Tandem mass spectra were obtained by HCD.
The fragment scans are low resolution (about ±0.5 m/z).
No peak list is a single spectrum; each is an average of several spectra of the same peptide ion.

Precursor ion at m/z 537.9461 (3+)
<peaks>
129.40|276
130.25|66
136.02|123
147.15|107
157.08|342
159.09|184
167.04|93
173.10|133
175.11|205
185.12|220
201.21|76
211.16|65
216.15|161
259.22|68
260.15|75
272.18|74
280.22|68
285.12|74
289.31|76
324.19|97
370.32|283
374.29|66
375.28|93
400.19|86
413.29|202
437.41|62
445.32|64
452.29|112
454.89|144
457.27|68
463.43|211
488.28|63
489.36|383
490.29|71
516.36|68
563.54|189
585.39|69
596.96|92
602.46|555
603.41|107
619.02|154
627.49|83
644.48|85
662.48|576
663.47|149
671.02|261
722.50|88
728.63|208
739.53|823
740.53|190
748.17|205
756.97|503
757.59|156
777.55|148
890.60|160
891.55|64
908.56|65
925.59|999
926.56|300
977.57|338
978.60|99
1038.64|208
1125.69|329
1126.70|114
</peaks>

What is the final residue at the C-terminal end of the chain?
Arginine, R.

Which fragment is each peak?
- y(1)+, 175.11
- y(3)+, 375.28
- y(4)+, 489.36
- y(5)+, 602.46
- y(6)+, 739.53
- y(7)+, 925.59
- y(7)++, 463.43
- y(8)+, 1038.64
- y(9)+, 1125.69
- y(9)++, 563.54
- y(10)++, 627.49
- y(11)++, 671.02
- y(12)++, 728.63
- y(13)++, 756.97
- b(2)+, 157.08
- b(3)+, 272.18
- b(8)++, 437.41
- y(5)-NH3+, 585.39
- y(6)-NH3+, 722.50
- y(7)-NH3+, 908.56
- y(13)-H2O++, 748.17
- imm(W), 159.09
- y(4)+ 13C, 490.29
- y(5)+ 13C, 603.41
- y(6)+ 13C, 740.53
- y(7)+ 13C, 926.56
- y(9)+ 13C, 1126.70

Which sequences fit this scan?
VGDSQSIWHINSLR
Conf.: near certain
Alternative assignments: none found